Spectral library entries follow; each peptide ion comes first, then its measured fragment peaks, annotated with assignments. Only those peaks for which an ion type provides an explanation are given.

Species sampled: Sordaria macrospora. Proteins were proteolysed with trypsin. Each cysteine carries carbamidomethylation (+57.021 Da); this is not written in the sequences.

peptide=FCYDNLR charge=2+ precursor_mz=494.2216
86.097  48 = imm. L/I
112.087  1 = imm. R-NH3
120.081  100 = imm. F
133.043  5 = imm. C(cam)
136.076  52 = imm. Y
175.119  19 = y(1)
280.111  6 = a(2)
288.204  4 = y(2)
308.106  13 = b(2)
385.218  2 = y(3)-NH3
393.141  2 = internal YDN
402.246  20 = y(3)
411.684  2 = y(6)-H2O++
420.688  3 = y(6)++
517.273  22 = y(4)
663.309  3 = y(5)-NH3
680.336  81 = y(5)
840.366  25 = y(6)
Conf.: 0.99